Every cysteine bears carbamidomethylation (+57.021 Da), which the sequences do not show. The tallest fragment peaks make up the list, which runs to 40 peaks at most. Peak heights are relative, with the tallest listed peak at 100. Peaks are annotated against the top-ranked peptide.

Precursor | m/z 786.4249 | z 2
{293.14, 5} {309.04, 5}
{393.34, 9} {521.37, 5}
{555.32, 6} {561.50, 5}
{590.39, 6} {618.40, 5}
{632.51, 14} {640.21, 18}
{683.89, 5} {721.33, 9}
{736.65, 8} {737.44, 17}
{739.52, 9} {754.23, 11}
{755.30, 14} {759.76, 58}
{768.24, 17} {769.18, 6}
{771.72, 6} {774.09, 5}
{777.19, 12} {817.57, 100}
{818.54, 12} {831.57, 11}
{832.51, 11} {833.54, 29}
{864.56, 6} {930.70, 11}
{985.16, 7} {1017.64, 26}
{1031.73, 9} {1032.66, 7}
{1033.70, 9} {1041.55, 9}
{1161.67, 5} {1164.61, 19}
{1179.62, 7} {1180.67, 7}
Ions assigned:
ion	m/z
y3	393.34
y7	817.57
y8	930.70
y9	1017.64
b2	293.14
b4	555.32
b6	755.30
b10	1179.62
b6-H2O	737.44
b10-H2O	1161.67
y7 isotope	818.54
Candidate: YEVM[Dioxidation]SIPTLIVFK, probability 90%
Formula: C74H118N14O21S; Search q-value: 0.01; Neutral mass: 1570.835 Da

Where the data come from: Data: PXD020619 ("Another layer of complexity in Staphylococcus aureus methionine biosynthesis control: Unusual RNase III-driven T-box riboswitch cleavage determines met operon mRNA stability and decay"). Species sampled: Staphylococcus aureus subsp. aureus str. Newman. Sample conditions: strain: Newman; material: cells; medium: chemically defined medium without methionine; treatment: methionine addition after methionine deprivation; dose: 10 mM methionine; time: 60 min after methionine addition; method: Orbitrap Elite, label-free. Proteolytic enzyme: trypsin. Fragmentation used: CID. Fragment tolerance: 0.5 m/z.